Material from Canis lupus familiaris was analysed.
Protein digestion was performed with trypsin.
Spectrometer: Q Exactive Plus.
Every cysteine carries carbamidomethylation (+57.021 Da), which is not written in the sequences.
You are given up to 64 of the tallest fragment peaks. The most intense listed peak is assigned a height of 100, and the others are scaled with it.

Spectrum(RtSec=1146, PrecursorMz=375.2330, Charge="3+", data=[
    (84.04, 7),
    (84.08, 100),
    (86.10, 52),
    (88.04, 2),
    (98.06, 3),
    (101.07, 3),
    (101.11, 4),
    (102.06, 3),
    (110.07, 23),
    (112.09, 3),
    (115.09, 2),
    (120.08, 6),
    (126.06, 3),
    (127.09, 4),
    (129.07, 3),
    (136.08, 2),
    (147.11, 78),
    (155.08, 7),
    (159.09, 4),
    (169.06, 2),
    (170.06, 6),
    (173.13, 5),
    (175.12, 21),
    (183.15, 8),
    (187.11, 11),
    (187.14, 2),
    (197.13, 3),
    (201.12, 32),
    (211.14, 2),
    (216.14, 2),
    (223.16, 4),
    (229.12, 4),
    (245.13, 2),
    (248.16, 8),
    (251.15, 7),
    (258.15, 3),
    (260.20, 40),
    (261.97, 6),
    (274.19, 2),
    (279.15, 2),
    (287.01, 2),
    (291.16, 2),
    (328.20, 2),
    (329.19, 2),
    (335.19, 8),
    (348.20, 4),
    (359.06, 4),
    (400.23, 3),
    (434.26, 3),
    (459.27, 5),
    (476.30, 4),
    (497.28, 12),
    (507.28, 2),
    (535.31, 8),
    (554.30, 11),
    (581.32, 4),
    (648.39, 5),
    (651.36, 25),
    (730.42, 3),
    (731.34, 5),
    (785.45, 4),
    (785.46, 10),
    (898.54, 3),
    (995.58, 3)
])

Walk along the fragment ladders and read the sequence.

The precursor's neutral mass is 1122.677 Da, given m/z 375.2330 and charge 3+.

The y ions, taken from the C-terminus, build up from water plus a proton (19.018):
y1 147.11: +128.09 = K
y2 248.16: +101.05 = T
y3 335.19: +87.03 = S
y4 434.26: +99.07 = V
y5 535.31: +101.05 = T
y6 648.39: +113.08 = L/I
y7 785.45: +137.06 = H
y8 898.54: +113.09 = L/I
y9 995.58: +97.04 = P
MH+ - last y ion: 128.10 = K

KPLHITVSTK is the matched peptide, and its calculated mass is 1122.676 Da. Telling L from I takes more than these masses.

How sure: confident
Peak assignments:
mz,ion
84.08,imm K-NH3
86.10,imm L/I
101.11,a1
110.07,imm H
147.11,y1
248.16,y2
335.19,y3
348.20,int(PLH)
434.26,y4
459.27,b4-NH3
476.30,b4
535.31,y5
648.39,y6
785.45,y7
898.54,y8
995.58,y9